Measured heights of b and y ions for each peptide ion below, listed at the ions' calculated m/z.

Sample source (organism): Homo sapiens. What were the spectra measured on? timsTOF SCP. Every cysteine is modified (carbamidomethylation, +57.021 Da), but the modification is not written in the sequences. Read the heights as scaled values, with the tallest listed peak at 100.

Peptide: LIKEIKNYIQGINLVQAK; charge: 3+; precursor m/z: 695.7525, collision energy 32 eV
Ion at 227.175, int. 50 [b2]
Ion at 346.208, int. 62 [y3]
Ion at 355.270, int. 39 [b3]
Ion at 363.250, int. 71 [b6^2]
Ion at 421.758, int. 55 [y8^2]
Ion at 445.277, int. 48 [y4]
Ion at 484.313, int. 50 [b4]
Ion at 485.788, int. 67 [y9^2]
Ion at 501.803, int. 64 [b8^2]
Ion at 558.345, int. 40 [b9^2]
Ion at 558.361, int. 42 [y5]
Ion at 597.397, int. 100 [b5]
Ion at 622.374, int. 46 [b10^2]
Ion at 650.885, int. 50 [b11^2]
Ion at 672.404, int. 17 [y6]
Ion at 785.488, int. 31 [y7]
Ion at 801.472, int. 42 [y14^2]
Ion at 839.535, int. 29 [b7]
Ion at 842.509, int. 55 [y8]
Ion at 865.994, int. 40 [y15^2]
Ion at 930.041, int. 50 [y16^2]
Ion at 970.568, int. 28 [y9]
Ion at 1115.682, int. 39 [b9]

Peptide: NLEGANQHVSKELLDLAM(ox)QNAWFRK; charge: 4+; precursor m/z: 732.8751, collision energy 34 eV
Ion at 228.134, int. 79 [b2]
Ion at 303.214, int. 22 [y2]
Ion at 357.177, int. 79 [b3]
Ion at 450.282, int. 72 [y3]
Ion at 548.771, int. 100 [y8^2]
Ion at 584.290, int. 55 [y9^2]
Ion at 636.362, int. 63 [y4]
Ion at 640.832, int. 61 [y10^2]
Ion at 698.346, int. 41 [y11^2]
Ion at 707.399, int. 30 [y5]
Ion at 727.337, int. 91 [b7]
Ion at 754.888, int. 60 [y12^2]
Ion at 811.430, int. 92 [y13^2]
Ion at 821.442, int. 52 [y6]
Ion at 864.396, int. 23 [b8]
Ion at 881.460, int. 77 [b16^2]
Ion at 939.998, int. 29 [y15^2]
Ion at 949.500, int. 43 [y7]
Ion at 963.464, int. 12 [b9]
Ion at 1033.049, int. 40 [y17^2]
Ion at 1096.536, int. 48 [y8]

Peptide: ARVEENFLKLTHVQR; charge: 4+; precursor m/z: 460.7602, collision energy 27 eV
Ion at 270.156, int. 79 [y4^2]
Ion at 303.178, int. 67 [y2]
Ion at 327.214, int. 37 [b3]
Ion at 350.175, int. 34 [b6^2]
Ion at 377.222, int. 100 [y6^2]
Ion at 402.246, int. 39 [y3]
Ion at 441.269, int. 47 [y7^2]
Ion at 456.257, int. 31 [b4]
Ion at 480.251, int. 6 [b8^2]
Ion at 497.811, int. 42 [y8^2]
Ion at 539.305, int. 66 [y4]
Ion at 585.299, int. 43 [b5]
Ion at 640.353, int. 43 [y5]
Ion at 699.342, int. 48 [b6]
Ion at 719.894, int. 27 [b12^2]
Ion at 753.437, int. 7 [y6]
Ion at 846.410, int. 45 [b7]
Ion at 881.532, int. 35 [y7]
Ion at 959.495, int. 13 [b8]